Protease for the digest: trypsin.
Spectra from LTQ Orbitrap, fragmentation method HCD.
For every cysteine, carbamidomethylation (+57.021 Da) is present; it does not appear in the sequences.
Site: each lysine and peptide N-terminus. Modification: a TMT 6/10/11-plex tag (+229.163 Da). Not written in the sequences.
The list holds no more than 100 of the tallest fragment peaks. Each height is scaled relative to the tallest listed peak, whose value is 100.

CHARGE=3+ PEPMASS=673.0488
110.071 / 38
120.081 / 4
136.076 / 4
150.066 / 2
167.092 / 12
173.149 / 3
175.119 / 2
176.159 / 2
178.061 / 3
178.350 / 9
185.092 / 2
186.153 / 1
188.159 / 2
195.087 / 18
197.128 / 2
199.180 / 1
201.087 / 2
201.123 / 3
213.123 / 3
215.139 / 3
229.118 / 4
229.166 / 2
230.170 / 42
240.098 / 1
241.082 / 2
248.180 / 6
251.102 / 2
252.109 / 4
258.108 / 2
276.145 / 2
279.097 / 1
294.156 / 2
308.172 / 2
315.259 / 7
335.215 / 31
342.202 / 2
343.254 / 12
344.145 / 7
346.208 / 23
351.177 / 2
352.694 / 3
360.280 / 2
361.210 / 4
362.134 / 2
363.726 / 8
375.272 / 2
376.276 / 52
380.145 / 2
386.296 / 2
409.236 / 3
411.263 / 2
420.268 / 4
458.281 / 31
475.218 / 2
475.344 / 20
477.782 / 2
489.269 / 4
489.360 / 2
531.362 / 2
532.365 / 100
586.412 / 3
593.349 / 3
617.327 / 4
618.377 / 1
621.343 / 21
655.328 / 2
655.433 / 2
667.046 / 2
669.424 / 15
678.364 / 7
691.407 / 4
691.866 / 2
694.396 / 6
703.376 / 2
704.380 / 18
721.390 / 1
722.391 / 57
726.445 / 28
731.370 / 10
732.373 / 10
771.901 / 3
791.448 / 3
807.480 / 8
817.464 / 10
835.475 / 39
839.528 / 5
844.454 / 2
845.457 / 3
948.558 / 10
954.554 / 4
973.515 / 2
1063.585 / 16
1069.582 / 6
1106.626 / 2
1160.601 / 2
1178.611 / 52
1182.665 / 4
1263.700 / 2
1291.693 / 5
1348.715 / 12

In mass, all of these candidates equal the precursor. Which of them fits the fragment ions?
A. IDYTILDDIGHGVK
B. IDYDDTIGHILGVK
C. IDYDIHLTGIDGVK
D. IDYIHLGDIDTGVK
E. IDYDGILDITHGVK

IDYTILDDIGHGVK (A).

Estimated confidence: 99%
Peak labels: 110.071: imm H; 136.076: imm Y; 167.092: int(GH-CO); 195.087: int(GH); 197.128: int(TI-H2O); 201.123: int(LD-CO); 215.139: int(TI); 229.118: int(LD); 230.170: tag ion; 251.102: int(DY-CO); 252.109: int(GHG); 279.097: int(DY); 294.156: int(HGV); 308.172: int(IGH); 315.259: a1; 335.215: y4(2+); 342.202: int(ILD); 343.254: b1; 344.145: int(LDD); 351.177: int(GHGV); 362.134: int(DYT-H2O); 363.726: y5(2+); 376.276: y1; 380.145: int(DYT); 420.268: y6(2+); 458.281: b2; 475.344: y2; 477.782: y7(2+); 532.365: y3; 593.349: a3; 621.343: b3; 667.046: precursor-H2O(3+); 669.424: y4; 694.396: a4; 704.380: b4-H2O; 722.391: b4; 726.445: y5; 771.901: b12(2+); 807.480: a5; 817.464: b5-H2O; 835.475: b5; 839.528: y6; 948.558: b6; 954.554: y7; 1063.585: b7; 1069.582: y8; 1160.601: b8-H2O; 1178.611: b8; 1182.665: y9; 1263.700: a9; 1291.693: b9; 1348.715: b10